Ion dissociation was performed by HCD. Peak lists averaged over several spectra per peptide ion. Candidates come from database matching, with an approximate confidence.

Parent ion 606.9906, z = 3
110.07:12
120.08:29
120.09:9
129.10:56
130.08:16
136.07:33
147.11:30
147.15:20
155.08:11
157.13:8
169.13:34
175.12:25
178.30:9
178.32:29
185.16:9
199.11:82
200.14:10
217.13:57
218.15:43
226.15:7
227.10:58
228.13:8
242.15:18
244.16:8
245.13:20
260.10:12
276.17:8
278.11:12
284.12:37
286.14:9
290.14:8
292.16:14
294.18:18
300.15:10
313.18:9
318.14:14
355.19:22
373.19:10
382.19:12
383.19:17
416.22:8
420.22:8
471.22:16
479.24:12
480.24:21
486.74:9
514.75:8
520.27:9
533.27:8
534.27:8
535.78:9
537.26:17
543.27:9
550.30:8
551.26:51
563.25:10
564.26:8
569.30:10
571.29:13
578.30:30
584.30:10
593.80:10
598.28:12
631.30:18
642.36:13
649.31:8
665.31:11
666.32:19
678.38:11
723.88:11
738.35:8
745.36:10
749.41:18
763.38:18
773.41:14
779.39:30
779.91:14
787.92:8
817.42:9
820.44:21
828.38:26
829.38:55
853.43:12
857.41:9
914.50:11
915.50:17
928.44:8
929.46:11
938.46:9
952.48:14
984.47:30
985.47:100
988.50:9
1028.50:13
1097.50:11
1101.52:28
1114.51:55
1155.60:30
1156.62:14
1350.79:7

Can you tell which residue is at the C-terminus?
Lysine, i.e. K.

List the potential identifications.
#1 IMQYKPTHAAVVFDAK (prob. 99%)

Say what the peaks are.
- 147.11: y(1)
- 218.15: y(2)
- 480.24: y(4)
- 678.38: y(6)
- 749.41: y(7)
- 820.44: y(8)
- 1155.60: y(11)
- 578.30: y(11)^2
- 642.36: y(12)^2
- 723.88: y(13)^2
- 787.92: y(14)^2
- 853.43: y(15)^2
- 245.13: b(2)
- 373.19: b(3)
- 535.78: b(9)^2
- 571.29: b(10)^2
- 129.10: y(1)-18
- 130.08: y(1)-17
- 200.14: y(2)-18
- 569.30: y(11)-18^2
- 779.39: y(14)-17^2
- 217.13: a(2)
- 242.15: internal-AAV
- 420.22: internal-QYK
- 551.26: internal-MQYK
- 110.07: imm. H
- 120.08: imm. F
- 136.07: imm. Y
- 779.91: y(14)-17^2 isotope
- 1156.62: y(11) isotope

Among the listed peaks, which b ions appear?
b2, b3, b9 and b10.

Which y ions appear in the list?
y1, y2, y4, y6, y7, y8, y11, y12, y13, y14 and y15.

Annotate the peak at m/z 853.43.
You are looking at y(15)^2 at m/z 853.43, which corresponds to the last 15 residues (MQYKPTHAAVVFDAK), charge 2+.